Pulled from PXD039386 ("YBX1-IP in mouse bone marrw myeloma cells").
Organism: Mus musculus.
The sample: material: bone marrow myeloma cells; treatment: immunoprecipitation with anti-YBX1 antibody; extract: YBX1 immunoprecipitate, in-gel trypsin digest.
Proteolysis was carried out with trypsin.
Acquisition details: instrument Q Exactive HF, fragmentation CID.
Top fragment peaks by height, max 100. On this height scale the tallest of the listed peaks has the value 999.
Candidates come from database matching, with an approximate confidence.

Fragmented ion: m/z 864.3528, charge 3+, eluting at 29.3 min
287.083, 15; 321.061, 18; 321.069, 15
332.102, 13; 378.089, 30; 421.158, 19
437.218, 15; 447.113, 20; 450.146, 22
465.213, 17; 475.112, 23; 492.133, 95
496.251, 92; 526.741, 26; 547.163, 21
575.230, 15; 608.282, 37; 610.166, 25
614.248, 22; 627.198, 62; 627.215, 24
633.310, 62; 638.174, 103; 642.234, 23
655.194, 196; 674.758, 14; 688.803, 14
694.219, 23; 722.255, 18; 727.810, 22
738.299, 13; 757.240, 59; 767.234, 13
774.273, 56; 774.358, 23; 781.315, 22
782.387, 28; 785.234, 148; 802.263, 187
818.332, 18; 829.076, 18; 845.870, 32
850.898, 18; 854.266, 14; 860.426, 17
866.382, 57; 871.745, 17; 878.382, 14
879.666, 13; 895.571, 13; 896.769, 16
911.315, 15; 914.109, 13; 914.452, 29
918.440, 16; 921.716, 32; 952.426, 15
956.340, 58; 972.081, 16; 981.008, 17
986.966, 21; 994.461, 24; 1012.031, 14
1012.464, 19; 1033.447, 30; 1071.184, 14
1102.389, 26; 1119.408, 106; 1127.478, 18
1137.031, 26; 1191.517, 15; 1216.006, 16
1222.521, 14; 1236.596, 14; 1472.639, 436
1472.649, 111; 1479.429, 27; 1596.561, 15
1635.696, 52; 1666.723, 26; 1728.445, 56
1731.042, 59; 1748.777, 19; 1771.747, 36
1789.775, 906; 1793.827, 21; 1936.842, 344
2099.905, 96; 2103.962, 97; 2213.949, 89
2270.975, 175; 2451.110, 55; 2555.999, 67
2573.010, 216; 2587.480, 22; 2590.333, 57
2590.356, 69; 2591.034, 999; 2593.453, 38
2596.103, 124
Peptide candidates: {"C[+57.0215]C[+57.0215]GNYFPGYPC[+57.0215]YGTNFHGTYR": "99%"}
PTMs: carbamidomethylation on C1, carbamidomethylation on C2 and carbamidomethylation on C11; Elemental formula: C115H151N31O33S3; Theoretical neutral mass: 2590.0253 Da; Cleavages seen: 12 of 20; Protein: Keratin-associated protein 7-1 (Krtap7-1, Q9D3I6); Location: 6-26; Protein's organism: Mus musculus; Peptide ends: one end was not made by the enzyme; Stretches of unproven order: P7-G8, P10-C11, Y12-G13, T14-F16, G18-R21
Annotation: 321.069 -> b2, 332.102 -> C[+57.0215]GN internal, 378.089 -> b3, 465.213 -> YFPG internal, 475.112 -> b4-NH3, 492.133 -> b4, 496.251 -> y4, 575.230 -> PGYPC[+57.0215] internal, 608.282 -> y10++, 627.198 -> a5, 633.310 -> y5, 638.174 -> b5-NH3, 655.194 -> b5, 727.810 -> y12-H2O++, 774.273 -> a6, 785.234 -> b6-NH3, 802.263 -> b6, 956.340 -> b8, 1119.408 -> b9, 1127.478 -> y19-NH3++, 1216.006 -> y20++, 1472.639 -> y12, 1596.561 -> b13, 1635.696 -> y13, 1771.747 -> y15-H2O, 1789.775 -> y15, 1936.842 -> y16, 2099.905 -> y17, 2213.949 -> y18, 2270.975 -> y19, 2591.034 -> precursor